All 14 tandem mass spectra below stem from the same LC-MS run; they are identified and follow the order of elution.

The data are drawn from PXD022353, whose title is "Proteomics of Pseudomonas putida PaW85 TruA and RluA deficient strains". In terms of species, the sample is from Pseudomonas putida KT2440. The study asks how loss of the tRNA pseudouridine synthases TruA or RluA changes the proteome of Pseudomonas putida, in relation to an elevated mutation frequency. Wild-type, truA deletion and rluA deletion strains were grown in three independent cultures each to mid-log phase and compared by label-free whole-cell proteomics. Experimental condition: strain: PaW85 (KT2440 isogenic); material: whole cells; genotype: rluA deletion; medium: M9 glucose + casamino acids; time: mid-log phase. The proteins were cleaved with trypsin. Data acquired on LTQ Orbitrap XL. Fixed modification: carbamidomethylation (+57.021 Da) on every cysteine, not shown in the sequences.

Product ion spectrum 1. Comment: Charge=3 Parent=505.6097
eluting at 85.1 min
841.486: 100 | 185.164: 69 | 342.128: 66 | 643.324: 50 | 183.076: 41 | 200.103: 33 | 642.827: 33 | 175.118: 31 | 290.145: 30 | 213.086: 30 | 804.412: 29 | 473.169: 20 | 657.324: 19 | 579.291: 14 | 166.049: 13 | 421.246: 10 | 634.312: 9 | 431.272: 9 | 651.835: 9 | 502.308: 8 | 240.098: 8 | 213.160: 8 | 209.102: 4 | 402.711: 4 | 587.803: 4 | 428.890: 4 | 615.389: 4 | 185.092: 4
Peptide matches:
1) VIQQELGLTKDDR [confident]
Peak annotations:
m/z 185.164: a2
m/z 643.324: y11-NH3 2+
m/z 642.827: y11-H2O 2+
m/z 175.118: y1
m/z 290.145: y2
m/z 804.412: y7
m/z 579.291: y10-NH3 2+
m/z 634.312: y5
m/z 651.835: y11 2+
m/z 213.160: b2
m/z 402.711: y7 2+
m/z 587.803: y10 2+

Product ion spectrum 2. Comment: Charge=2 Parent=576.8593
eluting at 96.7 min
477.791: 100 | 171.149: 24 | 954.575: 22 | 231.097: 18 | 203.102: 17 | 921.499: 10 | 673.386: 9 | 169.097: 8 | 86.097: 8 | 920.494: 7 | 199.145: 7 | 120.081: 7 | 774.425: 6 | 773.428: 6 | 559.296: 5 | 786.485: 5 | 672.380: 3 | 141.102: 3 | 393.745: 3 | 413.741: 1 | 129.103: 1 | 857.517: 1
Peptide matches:
1) VVPALQELRK [fairly confident]
Peak annotations:
m/z 477.791: y8 2+
m/z 171.149: a2
m/z 954.575: y8
m/z 169.097: int PA
m/z 86.097: imm. L/I
m/z 199.145: b2
m/z 786.485: y6
m/z 141.102: int PA-CO
m/z 393.745: y6 2+
m/z 129.103: y1-H2O
m/z 857.517: y7
Likely interfering peptide: TEFTLNAQAR/2 at m/z 575.80, with b2 231.097, y5 559.296, y6 672.380, y7 773.428, y8 920.494

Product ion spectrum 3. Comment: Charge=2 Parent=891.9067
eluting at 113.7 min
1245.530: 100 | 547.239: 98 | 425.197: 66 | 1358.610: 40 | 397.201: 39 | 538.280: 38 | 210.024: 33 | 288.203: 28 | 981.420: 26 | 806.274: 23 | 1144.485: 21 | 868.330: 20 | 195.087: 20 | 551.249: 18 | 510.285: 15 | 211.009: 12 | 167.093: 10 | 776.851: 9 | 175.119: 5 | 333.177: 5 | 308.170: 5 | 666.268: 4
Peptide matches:
1) MVGHITYLSDDSMGEK [confident]
Peak annotations:
m/z 1245.530: y11
m/z 425.197: b4
m/z 1358.610: y12
m/z 397.201: a4
m/z 538.280: b5
m/z 981.420: y9
m/z 1144.485: y10
m/z 868.330: y8
m/z 195.087: int GH
m/z 551.249: y5
m/z 510.285: a5
m/z 167.093: int GH-CO
m/z 776.851: y14 2+
m/z 333.177: y3
m/z 308.170: int GHI

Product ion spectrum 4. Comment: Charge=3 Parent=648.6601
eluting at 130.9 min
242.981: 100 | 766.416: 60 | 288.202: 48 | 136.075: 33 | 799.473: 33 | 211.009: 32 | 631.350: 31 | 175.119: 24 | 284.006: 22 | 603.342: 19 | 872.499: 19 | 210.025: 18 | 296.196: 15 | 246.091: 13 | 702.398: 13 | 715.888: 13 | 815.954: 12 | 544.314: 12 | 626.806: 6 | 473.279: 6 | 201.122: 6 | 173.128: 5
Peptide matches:
1) MNMQTLHTSTPVVTDLR [fairly confident]
Peak annotations:
m/z 288.202: y2
m/z 799.473: y7
m/z 175.119: y1
m/z 603.342: y5
m/z 296.196: int PVV
m/z 246.091: b2

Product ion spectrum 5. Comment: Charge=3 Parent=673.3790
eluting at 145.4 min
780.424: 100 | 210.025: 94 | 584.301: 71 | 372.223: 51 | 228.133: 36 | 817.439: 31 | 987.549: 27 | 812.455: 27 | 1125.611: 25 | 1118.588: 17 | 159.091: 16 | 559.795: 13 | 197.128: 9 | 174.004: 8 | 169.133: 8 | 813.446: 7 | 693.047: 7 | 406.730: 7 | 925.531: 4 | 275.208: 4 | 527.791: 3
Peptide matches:
1) KVISTPADIEALPVPDPQK [fairly confident]
Peak annotations:
m/z 780.424: y7
m/z 584.301: y5
m/z 372.223: y3
m/z 812.455: b8
m/z 1125.611: b11
m/z 197.128: int PV
m/z 169.133: int PV-CO
m/z 406.730: b8 2+
m/z 925.531: b9
m/z 527.791: b10 2+

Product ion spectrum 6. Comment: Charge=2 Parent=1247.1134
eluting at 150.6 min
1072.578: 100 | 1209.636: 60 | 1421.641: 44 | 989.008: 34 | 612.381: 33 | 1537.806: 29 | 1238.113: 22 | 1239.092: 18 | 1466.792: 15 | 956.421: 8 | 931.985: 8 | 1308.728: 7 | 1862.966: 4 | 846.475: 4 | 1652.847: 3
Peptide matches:
1) VMNGDNPLDASAVHPEAYPLVQR [fairly confident]
Peak annotations:
m/z 1072.578: y9
m/z 1209.636: y10
m/z 1421.641: b14
m/z 989.008: y18 2+
m/z 612.381: y5
m/z 1537.806: y14
m/z 1238.113: precursor-H2O 2+
m/z 1466.792: y13
m/z 956.421: b9
m/z 931.985: y17 2+
m/z 1862.966: y17
m/z 846.475: y7
m/z 1652.847: y15

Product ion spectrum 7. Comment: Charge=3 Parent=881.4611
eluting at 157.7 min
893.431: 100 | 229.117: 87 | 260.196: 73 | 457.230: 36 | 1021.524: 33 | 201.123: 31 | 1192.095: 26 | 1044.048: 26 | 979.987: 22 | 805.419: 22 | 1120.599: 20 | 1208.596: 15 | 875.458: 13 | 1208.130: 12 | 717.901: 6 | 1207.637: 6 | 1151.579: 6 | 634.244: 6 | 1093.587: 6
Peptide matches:
1) VELDVKFDFDKSVVKPNSYGDIK [fairly confident]
Peak annotations:
m/z 893.431: y8
m/z 229.117: b2
m/z 260.196: y2
m/z 457.230: b4
m/z 1021.524: y9
m/z 201.123: a2
m/z 1192.095: b21 2+
m/z 1044.048: y18 2+
m/z 979.987: y17 2+
m/z 805.419: y21 3+
m/z 1120.599: y10
m/z 1208.596: b10
m/z 875.458: b15 2+
m/z 1208.130: y21 2+ isotope
m/z 717.901: y13 2+
m/z 1207.637: y21 2+
m/z 634.244: int PNSYGD
m/z 1093.587: y19 2+

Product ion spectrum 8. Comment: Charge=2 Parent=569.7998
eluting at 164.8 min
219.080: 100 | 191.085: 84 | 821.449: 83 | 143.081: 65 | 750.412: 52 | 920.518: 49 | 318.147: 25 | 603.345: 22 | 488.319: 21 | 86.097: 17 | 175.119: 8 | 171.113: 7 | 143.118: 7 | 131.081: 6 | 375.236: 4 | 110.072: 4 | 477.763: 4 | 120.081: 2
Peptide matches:
1) SMVAFDLVTR [confident]
Peak annotations:
m/z 219.080: b2
m/z 191.085: a2
m/z 821.449: y7
m/z 750.412: y6
m/z 920.518: y8
m/z 318.147: b3
m/z 603.345: y5
m/z 488.319: y4
m/z 86.097: imm. L/I
m/z 175.119: y1
m/z 171.113: int VA
m/z 143.118: int VA-CO
m/z 375.236: y3
m/z 120.081: imm. F

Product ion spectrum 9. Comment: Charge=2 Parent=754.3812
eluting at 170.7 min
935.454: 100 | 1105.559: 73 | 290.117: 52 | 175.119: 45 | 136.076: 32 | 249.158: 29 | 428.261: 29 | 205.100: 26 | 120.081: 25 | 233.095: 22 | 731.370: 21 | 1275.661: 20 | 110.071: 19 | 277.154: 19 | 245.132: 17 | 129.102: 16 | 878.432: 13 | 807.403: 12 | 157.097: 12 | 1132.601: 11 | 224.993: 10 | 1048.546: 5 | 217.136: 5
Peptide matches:
1) TMGLGLGFSTDVGPR [confident]
Peak annotations:
m/z 935.454: y9
m/z 1105.559: y11
m/z 290.117: b3
m/z 175.119: y1
m/z 428.261: y4
m/z 205.100: a2
m/z 120.081: imm. F
m/z 233.095: b2
m/z 731.370: y7
m/z 1275.661: y13
m/z 129.102: int VG-CO
m/z 878.432: y8
m/z 157.097: int VG
m/z 1048.546: y10

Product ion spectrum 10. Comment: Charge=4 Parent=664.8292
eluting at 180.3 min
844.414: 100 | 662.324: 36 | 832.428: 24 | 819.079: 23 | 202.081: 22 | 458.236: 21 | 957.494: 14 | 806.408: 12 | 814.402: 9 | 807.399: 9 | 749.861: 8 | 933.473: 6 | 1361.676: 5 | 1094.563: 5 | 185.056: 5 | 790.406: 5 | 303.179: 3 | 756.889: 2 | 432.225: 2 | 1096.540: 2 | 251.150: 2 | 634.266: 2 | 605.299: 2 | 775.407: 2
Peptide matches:
1) SNSSARPESLGEYLAHLPLSDEQR [fairly confident]
Peak annotations:
m/z 844.414: y7
m/z 819.079: y22 3+
m/z 202.081: b2
m/z 957.494: y8
m/z 814.402: y14 2+
m/z 1094.563: y9
m/z 185.056: b2-NH3
m/z 303.179: y2
m/z 432.225: y3
m/z 1096.540: y19-H2O 2+
m/z 251.150: int HL

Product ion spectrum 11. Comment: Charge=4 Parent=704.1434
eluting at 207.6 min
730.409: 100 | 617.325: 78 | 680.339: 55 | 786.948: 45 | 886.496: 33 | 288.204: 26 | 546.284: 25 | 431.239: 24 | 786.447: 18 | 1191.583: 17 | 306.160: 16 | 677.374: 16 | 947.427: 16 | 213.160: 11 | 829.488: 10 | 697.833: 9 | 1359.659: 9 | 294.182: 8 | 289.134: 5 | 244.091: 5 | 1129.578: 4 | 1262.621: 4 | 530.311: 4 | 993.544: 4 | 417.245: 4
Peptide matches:
1) SIGHDLKPVLIVAGNGLNEGVIAELER [fairly confident]
Peak annotations:
m/z 730.409: y6
m/z 617.325: y5
m/z 886.496: y8
m/z 546.284: y4
m/z 786.447: b16 2+
m/z 213.160: int VL
m/z 244.091: int NE
m/z 1129.578: y10
m/z 417.245: y3

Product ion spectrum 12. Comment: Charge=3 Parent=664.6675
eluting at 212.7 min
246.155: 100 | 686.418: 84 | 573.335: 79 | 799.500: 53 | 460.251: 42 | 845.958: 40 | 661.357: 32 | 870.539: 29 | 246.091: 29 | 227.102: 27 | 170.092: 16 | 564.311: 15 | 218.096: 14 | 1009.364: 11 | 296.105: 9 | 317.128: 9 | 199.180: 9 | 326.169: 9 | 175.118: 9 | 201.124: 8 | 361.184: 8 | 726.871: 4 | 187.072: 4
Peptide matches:
1) NMATGASTCDLAIILVDAR [confident]
Peak annotations:
m/z 246.155: y2
m/z 686.418: y6
m/z 573.335: y5
m/z 799.500: y7
m/z 460.251: y4
m/z 870.539: y8
m/z 246.091: b2
m/z 218.096: a2
m/z 1009.364: b10
m/z 317.128: b3
m/z 175.118: y1
m/z 361.184: y3
m/z 187.072: int DA

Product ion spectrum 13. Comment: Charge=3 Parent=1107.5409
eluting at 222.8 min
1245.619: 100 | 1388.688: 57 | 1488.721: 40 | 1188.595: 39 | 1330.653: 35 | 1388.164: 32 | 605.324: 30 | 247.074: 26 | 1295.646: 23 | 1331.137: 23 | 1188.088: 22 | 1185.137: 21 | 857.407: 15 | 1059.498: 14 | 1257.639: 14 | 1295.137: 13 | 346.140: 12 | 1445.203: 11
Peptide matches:
1) MDVSLDAVDATDDSEALINEKLAEAVGSGGTVK [fairly confident]
Peak annotations:
m/z 1245.619: y25 2+
m/z 1188.595: y24 2+ isotope
m/z 1330.653: y27 2+
m/z 1388.164: y28 2+
m/z 605.324: y7
m/z 247.074: b2
m/z 1295.646: y26 2+ isotope
m/z 1188.088: y24 2+
m/z 1295.137: y26 2+
m/z 346.140: b3

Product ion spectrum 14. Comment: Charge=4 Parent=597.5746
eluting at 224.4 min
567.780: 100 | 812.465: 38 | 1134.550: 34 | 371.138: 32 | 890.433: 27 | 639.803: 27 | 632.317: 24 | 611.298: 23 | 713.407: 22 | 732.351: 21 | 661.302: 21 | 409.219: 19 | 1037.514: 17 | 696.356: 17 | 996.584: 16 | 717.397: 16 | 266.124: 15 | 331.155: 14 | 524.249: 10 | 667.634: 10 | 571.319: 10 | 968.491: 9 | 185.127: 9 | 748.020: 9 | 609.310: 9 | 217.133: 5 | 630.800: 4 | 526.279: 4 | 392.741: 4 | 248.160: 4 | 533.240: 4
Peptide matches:
1) LKVGEWVLAIGSPFGFDHSVTK [fairly confident]
Peak annotations:
m/z 567.780: y10 2+
m/z 812.465: b7
m/z 1134.550: y10
m/z 890.433: y8
m/z 639.803: y12 2+
m/z 611.298: y11 2+
m/z 713.407: b6
m/z 1037.514: y9
m/z 696.356: y13 2+
m/z 996.584: b9
m/z 571.319: y5
m/z 185.127: int LA
m/z 630.800: y12-H2O 2+
m/z 248.160: y2